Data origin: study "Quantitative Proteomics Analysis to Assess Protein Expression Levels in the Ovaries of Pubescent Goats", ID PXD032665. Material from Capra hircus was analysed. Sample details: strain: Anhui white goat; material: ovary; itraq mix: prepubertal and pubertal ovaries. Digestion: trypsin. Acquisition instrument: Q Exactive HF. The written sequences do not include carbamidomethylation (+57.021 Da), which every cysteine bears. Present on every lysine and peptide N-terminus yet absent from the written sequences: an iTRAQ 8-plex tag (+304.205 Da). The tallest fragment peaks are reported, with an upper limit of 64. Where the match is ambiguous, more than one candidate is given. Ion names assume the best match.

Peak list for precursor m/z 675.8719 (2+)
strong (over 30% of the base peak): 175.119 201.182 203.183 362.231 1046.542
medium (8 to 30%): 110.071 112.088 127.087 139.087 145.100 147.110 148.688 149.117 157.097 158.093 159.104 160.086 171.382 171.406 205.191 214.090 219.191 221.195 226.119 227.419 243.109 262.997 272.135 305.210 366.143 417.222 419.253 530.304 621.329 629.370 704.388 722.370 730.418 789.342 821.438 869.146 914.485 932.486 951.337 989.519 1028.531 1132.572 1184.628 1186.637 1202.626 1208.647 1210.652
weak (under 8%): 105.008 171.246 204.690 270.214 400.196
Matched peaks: 175.119 is y_1 | 417.222 is y_3 | 530.304 is y_4 | 629.370 is y_5 | 730.418 is y_6 | 932.486 is y_7 | 989.519 is y_8 | 362.231 is b_1 | 419.253 is b_2 | 621.329 is b_3 | 722.370 is b_4 | 821.438 is b_5 | 158.093 is y_1-NH3 | 272.135 is y_2-NH3 | 400.196 is y_3-NH3 | 914.485 is y_7-H2O | 112.088 is Imm-R-NH3 | 305.210 is intact tag
Candidate: GGW[Oxidation]TVIQNR
Estimated confidence: fairly confident, 90%
Mods: oxidation on W3 | Chemical formula: C52[13C]7H95N18[15N]O17 | Precursor error: -4.9 ppm | Share of listed intensity explained: 38% | From protein: Fibrinogen beta chain (FGB, A0A452ENA3) | Location: 280-288 | Taxon: Capra hircus | Precursor neutral mass: 1349.729 Da | Order not shown by the fragments: Q7-N8